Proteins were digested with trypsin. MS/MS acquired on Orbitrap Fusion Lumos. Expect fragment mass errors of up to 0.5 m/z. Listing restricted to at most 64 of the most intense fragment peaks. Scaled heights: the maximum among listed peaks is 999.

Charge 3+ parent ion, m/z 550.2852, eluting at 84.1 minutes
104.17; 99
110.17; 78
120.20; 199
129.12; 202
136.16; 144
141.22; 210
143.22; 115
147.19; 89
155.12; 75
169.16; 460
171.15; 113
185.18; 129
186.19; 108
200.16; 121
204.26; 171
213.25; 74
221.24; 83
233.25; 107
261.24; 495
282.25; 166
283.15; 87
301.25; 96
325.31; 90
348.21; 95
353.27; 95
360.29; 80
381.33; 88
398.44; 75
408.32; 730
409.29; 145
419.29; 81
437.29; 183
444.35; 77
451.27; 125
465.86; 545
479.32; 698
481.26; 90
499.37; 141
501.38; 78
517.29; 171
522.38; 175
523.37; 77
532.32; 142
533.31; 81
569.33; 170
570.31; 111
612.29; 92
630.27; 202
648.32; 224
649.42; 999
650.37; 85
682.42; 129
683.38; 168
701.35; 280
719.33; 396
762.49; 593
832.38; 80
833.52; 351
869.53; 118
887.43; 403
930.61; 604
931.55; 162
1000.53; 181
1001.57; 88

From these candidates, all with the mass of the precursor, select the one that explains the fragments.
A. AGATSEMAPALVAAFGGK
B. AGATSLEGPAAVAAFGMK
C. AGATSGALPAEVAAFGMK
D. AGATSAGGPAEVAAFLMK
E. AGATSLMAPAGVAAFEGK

A: AGATSEMAPALVAAFGGK. Count of matched b and y ions: 21 for A, 6 for B, 4 for C, 4 for D and 6 for E.

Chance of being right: 0.99
Assigned peaks: 104.17 imm M | 120.20 imm F | 129.12 b2 | 147.19 y1 | 200.16 b3 | 204.26 y2 | 261.24 y3 | 301.25 b4 | 408.32 y4 | 409.29 y4+i | 444.35 b10^2 | 465.86 y10^2 | 479.32 y5 | 501.38 y11^2 | 517.29 b6 | 532.32 y6-18 | 630.27 b7-18 | 648.32 b7 | 649.42 y7 | 650.37 y7+i | 701.35 b8-18 | 719.33 b8 | 762.49 y8 | 833.52 y9 | 887.43 b10 | 930.61 y10 | 931.55 y10+i | 1000.53 b11